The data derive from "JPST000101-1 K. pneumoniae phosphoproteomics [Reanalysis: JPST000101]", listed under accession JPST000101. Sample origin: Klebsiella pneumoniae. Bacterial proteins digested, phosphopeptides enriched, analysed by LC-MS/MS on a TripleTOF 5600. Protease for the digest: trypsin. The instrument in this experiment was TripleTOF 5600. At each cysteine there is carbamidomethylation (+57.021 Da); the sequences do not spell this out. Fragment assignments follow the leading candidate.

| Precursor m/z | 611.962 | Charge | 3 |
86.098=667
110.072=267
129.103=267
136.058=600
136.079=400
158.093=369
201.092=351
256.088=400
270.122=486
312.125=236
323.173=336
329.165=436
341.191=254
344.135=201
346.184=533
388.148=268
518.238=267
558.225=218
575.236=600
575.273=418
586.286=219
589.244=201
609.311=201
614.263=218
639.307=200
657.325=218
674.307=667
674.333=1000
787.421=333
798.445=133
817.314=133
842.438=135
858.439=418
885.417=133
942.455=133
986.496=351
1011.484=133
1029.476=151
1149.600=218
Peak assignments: 346.184 -> y3 +NGR | 518.238 -> y5 +GD | 674.333 -> y7 +VG | 787.421 -> y8 +I | 858.439 -> y9 +A | 986.496 -> y11 +GA | 158.093 -> y1-17 | 329.165 -> y3-17 | 558.225 -> y6-17 | 256.088 -> b3-18 | 1029.476 -> b12-18 | 86.098 -> Imm-L/I | 136.079 -> Imm-Y
Match: GESAPATAYGAAIVGGDNGR
Match probability: 90%
Alternative assignments: n/a
Formula: C76H120N24O29
Calculated mass: 1832.8653 Da
Explained intensity: 43%
Bond coverage: 6 of 19
Residues whose order the peaks leave open: G1-Y9, G10-A11, V14-G15, G16-D17, N18-R20